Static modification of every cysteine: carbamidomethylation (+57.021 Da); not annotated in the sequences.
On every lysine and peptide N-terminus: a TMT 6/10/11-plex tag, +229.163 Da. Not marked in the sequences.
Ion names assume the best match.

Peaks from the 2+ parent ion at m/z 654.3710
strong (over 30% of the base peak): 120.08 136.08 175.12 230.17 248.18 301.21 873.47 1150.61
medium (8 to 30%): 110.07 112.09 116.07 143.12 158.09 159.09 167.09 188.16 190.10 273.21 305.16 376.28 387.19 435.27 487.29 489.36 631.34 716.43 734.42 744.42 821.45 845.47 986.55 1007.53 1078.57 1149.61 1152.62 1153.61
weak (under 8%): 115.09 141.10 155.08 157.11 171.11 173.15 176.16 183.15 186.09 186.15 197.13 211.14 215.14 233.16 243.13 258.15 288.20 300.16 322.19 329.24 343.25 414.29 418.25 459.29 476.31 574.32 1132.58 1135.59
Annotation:
y1: 175.12
y2: 322.19
y3: 435.27
y6: 734.42
y7: 821.45
y8: 1007.53
b1: 301.21
b2: 487.29
b3: 574.32
b4: 631.34
b5: 744.42
b6: 873.47
b7: 986.55
y1-H2O: 157.11
y1-NH3: 158.09
y2-NH3: 305.16
y3-NH3: 418.25
a1: 273.21
a2: 459.29
a5: 716.43
a6: 845.47
internal-GL-CO: 143.12
internal-GL: 171.11
internal-LE-CO: 215.14
internal-LE: 243.13
internal-SGL: 258.15
internal-GLE: 300.16
internal-SGLE: 387.19
immonium R-NH3: 112.09
immonium F: 120.08
immonium W: 159.09
cleaved tag: 230.17
Peptide matches:
1) AWSGLEIFR, 99%
Modifications: only the fixed ones
Matched intensity: 63%
Measured neutral mass: 1306.727 Da

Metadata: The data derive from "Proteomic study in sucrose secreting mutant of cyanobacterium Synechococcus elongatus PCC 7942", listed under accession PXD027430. Derived from Synechococcus elongatus PCC 7942 = FACHB-805. Sample details: strain: PCC 7942. The protein sample was treated with trypsin for digestion. Spectrometer: Q Exactive HF.